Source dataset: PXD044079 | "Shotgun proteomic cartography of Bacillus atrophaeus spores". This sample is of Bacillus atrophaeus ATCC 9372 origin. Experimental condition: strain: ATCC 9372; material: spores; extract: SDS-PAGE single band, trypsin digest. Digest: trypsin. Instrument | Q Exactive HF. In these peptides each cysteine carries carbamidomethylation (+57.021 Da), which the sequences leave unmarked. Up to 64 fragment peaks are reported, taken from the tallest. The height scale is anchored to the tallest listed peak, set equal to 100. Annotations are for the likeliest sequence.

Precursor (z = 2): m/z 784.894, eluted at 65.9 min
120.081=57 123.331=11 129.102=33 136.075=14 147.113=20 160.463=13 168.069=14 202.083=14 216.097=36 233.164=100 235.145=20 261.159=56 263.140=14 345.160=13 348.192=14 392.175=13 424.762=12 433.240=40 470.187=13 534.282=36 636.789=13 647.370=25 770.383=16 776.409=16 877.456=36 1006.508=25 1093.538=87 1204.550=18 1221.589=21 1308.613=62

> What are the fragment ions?
120.081	F immonium
129.102	y1-H2O
147.113	y1
216.097	int SQ
233.164	a2
261.159	b2
348.192	b3
433.240	y4
534.282	y5
647.370	y6
776.409	y7
877.456	y8
1006.508	y9
1093.538	y10
1204.550	y11-NH3
1221.589	y11
1308.613	y12

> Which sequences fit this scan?
LFSQSETELTGQTK
Match confidence: secure, 99%

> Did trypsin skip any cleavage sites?
No, none.

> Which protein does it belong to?
Factor required for cytochrome c synthesis (BATR1942_09450, A0ABM5LYL7), residues 167 to 180.